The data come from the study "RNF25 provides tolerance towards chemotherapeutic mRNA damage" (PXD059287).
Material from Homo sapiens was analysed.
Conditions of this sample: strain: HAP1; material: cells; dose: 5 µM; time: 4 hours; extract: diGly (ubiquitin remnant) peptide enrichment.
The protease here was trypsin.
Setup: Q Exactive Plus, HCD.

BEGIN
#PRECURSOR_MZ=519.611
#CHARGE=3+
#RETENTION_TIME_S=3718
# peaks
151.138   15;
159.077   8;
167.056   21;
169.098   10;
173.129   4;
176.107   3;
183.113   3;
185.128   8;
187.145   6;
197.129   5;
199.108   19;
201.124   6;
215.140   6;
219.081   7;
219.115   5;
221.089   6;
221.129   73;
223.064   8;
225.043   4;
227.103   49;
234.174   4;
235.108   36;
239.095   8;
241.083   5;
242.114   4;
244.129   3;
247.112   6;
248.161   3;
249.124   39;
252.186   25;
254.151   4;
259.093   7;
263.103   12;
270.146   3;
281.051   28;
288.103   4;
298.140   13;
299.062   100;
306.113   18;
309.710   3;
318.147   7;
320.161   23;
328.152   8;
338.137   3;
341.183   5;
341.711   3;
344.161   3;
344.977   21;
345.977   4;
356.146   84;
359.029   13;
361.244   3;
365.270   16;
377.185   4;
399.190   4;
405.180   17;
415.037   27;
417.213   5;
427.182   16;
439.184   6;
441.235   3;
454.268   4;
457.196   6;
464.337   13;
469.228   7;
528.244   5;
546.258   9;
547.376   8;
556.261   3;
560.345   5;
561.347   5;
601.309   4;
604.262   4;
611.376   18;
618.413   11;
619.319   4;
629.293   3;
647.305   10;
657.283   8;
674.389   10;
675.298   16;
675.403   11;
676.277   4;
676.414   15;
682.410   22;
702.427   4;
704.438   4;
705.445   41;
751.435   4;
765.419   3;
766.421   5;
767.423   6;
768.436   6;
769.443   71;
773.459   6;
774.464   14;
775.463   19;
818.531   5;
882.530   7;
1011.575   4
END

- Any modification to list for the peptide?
  Yes, modified as follows: oxidation on M10 and a SILAC label on K14.

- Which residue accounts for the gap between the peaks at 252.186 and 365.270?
  The residue matching the gap of 113.084 is leucine or isoleucine (L/I), residue mass 113.084.

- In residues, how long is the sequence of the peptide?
  14 residues long.

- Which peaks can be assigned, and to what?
  151.138 y1+ +K[+4.0251], 252.186 y2+ +T, 365.270 y3+ +L, 464.337 y4+ +V, 611.376 y5+ +M[+15.9949], 682.410 y6+ +A, 341.711 y6++, 769.443 y7+ +S, 882.530 y8+ +I, 1011.575 y9+ +E, 249.124 b2+ +TF, 320.161 b3+ +A, 417.213 b4+ +P, 546.258 b5+ +E, 675.298 b6+ +E, 234.174 y2-H2O+, 547.376 y5-CH4SO+, 618.413 y6-CH4SO+, 309.710 y6-CH4SO++, 705.445 y7-CH4SO+, 751.435 y7-H2O+, 818.531 y8-CH4SO+, 528.244 b5-H2O+, 657.283 b6-H2O+, 221.129 a2+, 647.305 a6+, 288.103 SAM[+15.9949]-H2O internal, 298.140 APE internal, 306.113 SAM[+15.9949] internal, 318.147 AM[+15.9949]V internal, 338.137 PEE-H2O internal, 356.146 PEE internal, 405.180 SAM[+15.9949]V internal, 427.182 APEE internal, 469.228 PEEI internal, 556.261 PEEIS internal

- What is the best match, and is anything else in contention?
  TFAPEEISAM[+15.9949]VLTK[+4.0251] (confidence 99%)

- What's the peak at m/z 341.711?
  The peak at m/z 341.711 is assigned to y6++, which represents the last 6 residues (AMVLTK), charge 2+.